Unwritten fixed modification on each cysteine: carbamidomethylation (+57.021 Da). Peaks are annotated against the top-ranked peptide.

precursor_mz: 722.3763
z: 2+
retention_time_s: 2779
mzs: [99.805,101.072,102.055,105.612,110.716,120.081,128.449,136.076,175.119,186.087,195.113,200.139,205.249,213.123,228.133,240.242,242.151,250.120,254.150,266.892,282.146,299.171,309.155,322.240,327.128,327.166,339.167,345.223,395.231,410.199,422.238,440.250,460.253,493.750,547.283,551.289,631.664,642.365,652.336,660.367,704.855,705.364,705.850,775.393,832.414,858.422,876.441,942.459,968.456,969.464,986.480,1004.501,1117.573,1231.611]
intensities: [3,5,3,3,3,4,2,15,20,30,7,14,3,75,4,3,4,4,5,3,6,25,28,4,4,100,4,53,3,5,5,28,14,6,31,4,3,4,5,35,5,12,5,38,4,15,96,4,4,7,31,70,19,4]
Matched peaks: 175.12 = y1 +R | 345.22 = y3 +GL | 460.25 = y4 +D | 547.28 = y5 +S | 660.37 = y6 +L | 775.39 = y7 +D | 876.44 = y8 +T | 1004.50 = y9 +Q | 213.12 = b2 +[+42.0106]-IG | 327.17 = b3 +N | 440.25 = b4 +L | 986.48 = y9-H2O | 493.75 = y9-H2O²⁺ | 195.11 = b2-H2O | 309.16 = b3-H2O | 422.24 = b4-H2O | 652.34 = b6-NH3 | 299.17 = a3 | 200.14 = internal-NL-CO | 228.13 = internal-NL | 242.15 = internal-LQ | 101.07 = immonium Q
Peptide candidates: {"[+42.0106]-IGNLQTDLSDGLR": "99%"}
Mods: acetylation on the N-terminus
Monoisotopic mass: 1442.7365 Da
Mass error: +1.1 ppm
Intensity explained: 78%
Protein match: Filamin-B (FLNB, O75369)
Position in protein: 37-49
Species: Homo sapiens
Neutral mass: 1442.738 Da

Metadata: The sample under study is from Homo sapiens. Sample details: run type: fraction series; strain: MHCC97H; material: cells; health: hepatocellular carcinoma; method: Q Exactive, data-dependent LC-MS/MS; fraction: fraction 5. The fragmentation method was HCD.